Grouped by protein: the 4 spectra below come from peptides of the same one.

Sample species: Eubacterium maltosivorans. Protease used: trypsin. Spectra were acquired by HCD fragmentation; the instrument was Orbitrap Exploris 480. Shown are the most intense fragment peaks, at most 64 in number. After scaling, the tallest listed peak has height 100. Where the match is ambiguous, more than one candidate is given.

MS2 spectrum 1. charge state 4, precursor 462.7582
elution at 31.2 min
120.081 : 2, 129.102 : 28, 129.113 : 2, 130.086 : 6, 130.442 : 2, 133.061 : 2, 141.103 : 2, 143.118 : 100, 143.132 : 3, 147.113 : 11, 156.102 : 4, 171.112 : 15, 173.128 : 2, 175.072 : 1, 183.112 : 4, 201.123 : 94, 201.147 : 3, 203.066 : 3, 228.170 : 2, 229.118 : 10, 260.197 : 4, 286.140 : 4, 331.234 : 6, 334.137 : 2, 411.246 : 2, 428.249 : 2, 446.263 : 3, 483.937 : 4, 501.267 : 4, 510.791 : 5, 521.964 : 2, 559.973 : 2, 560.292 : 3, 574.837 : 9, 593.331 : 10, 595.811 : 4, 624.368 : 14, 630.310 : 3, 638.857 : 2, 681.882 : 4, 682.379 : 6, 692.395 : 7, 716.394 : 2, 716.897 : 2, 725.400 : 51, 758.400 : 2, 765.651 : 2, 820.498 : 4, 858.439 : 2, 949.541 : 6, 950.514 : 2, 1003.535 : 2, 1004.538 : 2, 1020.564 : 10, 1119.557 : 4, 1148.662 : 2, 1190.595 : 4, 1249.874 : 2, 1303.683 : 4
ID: GIDISDVKAEKVFDAIK
P(correct): 99%
Explained peaks:
147.113 → y1+
260.197 → y2+
331.234 → y3+
446.263 → y4+
593.331 → y5+
692.395 → y6+
820.498 → y7+
949.541 → y8+
1020.564 → y9+
510.791 → y9++
1148.662 → y10+
574.837 → y10++
624.368 → y11++
681.882 → y12++
725.400 → y13++
483.937 → y13+++
559.973 → y15+++
171.112 → b2+
286.140 → b3+
129.102 → y1-H2O+
130.086 → y1-NH3+
428.249 → y4-H2O+
1003.535 → y9-NH3+
716.394 → y13-H2O++
716.897 → y13-NH3++
143.118 → a2+
173.128 → int(IS-CO)
175.072 → int(SD-CO)
183.112 → int(IS-H2O)
201.123 → int(IS)
203.066 → int(SD)
228.170 → int(VK)
229.118 → int(ID)
334.137 → int(FDA)
120.081 → immonium F
682.379 → y12++ isotope
1004.538 → y9-NH3+ isotope

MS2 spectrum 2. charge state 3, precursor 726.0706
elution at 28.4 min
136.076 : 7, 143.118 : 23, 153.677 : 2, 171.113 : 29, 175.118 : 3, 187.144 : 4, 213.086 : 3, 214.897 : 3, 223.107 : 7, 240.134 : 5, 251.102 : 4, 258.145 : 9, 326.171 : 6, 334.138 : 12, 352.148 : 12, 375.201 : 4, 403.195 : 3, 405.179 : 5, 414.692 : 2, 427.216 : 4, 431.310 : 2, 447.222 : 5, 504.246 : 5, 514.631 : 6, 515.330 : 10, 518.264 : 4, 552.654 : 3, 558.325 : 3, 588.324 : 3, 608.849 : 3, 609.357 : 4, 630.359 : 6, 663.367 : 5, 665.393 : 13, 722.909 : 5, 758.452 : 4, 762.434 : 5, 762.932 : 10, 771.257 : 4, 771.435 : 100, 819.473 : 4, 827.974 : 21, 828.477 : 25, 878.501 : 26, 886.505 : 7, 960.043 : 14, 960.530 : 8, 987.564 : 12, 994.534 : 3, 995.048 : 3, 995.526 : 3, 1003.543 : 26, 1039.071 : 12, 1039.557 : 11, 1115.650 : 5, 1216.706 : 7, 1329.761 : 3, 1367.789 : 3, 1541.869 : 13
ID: VASYTLPDLTKTQKDILNR
P(correct): 99%
Explained peaks:
175.118 → y1+
515.330 → y4+
630.359 → y5+
758.452 → y6+
886.505 → y7+
987.564 → y8+
1115.650 → y9+
558.325 → y9++
1216.706 → y10+
608.849 → y10++
1329.761 → y11+
665.393 → y11++
722.909 → y12++
1541.869 → y13+
771.435 → y13++
827.974 → y14++
878.501 → y15++
960.043 → y16++
1003.543 → y17++
1039.071 → y18++
171.113 → b2+
258.145 → b3+
762.434 → y13-H2O++
762.932 → y13-NH3++
819.473 → y14-NH3++
994.534 → y17-H2O++
995.048 → y17-NH3++
240.134 → b3-H2O+
403.195 → b4-H2O+
504.246 → b5-H2O+
143.118 → a2+
213.086 → int(PD)
223.107 → int(SY-CO)
251.102 → int(SY)
326.171 → int(LPD)
334.138 → int(SYT-H2O)
352.148 → int(SYT)
427.216 → int(TLPD)
136.076 → immonium Y
828.477 → y14++ isotope

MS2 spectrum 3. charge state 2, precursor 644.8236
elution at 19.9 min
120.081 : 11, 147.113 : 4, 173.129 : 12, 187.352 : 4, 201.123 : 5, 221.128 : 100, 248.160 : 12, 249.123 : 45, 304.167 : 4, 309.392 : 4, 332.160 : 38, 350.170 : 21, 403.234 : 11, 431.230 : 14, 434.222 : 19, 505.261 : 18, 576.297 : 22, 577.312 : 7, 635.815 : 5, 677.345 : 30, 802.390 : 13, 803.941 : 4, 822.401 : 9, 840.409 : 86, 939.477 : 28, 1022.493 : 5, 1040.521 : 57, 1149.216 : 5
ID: TFTVYTAAGETK
P(correct): 99%
Explained peaks:
147.113 → y1+
248.160 → y2+
434.222 → y4+
505.261 → y5+
576.297 → y6+
677.345 → y7+
840.409 → y8+
939.477 → y9+
1040.521 → y10+
249.123 → b2+
350.170 → b3+
822.401 → y8-H2O+
332.160 → b3-H2O+
431.230 → b4-H2O+
221.128 → a2+
635.815 → parent-H2O++
173.129 → int(TV-CO)
201.123 → int(TV)
120.081 → immonium F

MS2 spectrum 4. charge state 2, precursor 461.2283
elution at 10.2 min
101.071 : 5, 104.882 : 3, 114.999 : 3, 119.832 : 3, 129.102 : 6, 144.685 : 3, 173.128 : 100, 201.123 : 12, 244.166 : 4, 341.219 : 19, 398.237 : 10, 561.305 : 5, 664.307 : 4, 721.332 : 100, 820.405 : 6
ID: TVGCYGPPK
P(correct): 99%
Explained peaks:
244.166 → y2+
341.219 → y3+
398.237 → y4+
561.305 → y5+
664.307 → y6+
721.332 → y7+
820.405 → y8+
201.123 → b2+
129.102 → y1-H2O+
173.128 → a2+

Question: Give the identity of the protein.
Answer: Trimethylamine methyltransferase (CPZ25_013865, A0A4P9C9U6).

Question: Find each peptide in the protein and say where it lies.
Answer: TFTVYTAAGETK (73-84), TVGCYGPPK (93-101), GIDISDVKAEKVFDAIK (387-403), VASYTLPDLTKTQKDILNR (459-477).

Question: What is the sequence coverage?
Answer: That is 57 of 485 residues, so 12%.